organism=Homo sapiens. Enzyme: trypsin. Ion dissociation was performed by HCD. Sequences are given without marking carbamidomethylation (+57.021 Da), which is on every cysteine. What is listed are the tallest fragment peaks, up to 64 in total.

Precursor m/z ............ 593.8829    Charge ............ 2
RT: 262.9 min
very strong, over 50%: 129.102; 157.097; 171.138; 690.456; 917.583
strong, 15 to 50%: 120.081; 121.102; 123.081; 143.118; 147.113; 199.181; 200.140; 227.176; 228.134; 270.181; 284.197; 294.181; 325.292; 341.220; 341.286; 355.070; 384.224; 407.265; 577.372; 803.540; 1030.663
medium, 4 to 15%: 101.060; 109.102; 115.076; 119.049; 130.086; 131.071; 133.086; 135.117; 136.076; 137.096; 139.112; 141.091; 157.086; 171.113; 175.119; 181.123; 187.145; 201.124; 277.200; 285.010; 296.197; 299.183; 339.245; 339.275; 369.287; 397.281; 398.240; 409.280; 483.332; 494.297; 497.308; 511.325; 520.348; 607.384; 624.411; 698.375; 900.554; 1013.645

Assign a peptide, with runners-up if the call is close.
  [+43.0058]-LLNILGLIFK (very high)

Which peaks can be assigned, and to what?
120.08,imm F
129.10,a1
130.09,y1-NH3
143.12,int(LG-CO)
147.11,y1
157.10,b1
171.11,int(LG)
199.18,int(IL-CO)
200.14,int(LN-CO)
227.18,int(IL)
228.13,int(LN)
270.18,b2
284.20,int(ILG)
294.18,y2
341.22,int(LNI)
384.22,b3
397.28,int(ILGL)
398.24,int(NILG)
407.27,y3
497.31,b4
520.35,y4
577.37,y5
690.46,y6
803.54,y7
900.55,y8-NH3
917.58,y8
1013.65,y9-NH3
1030.66,y9

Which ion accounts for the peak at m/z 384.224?
Ion b3 is the peak at m/z 384.224: the first 3 residues (LLN), charge 1+.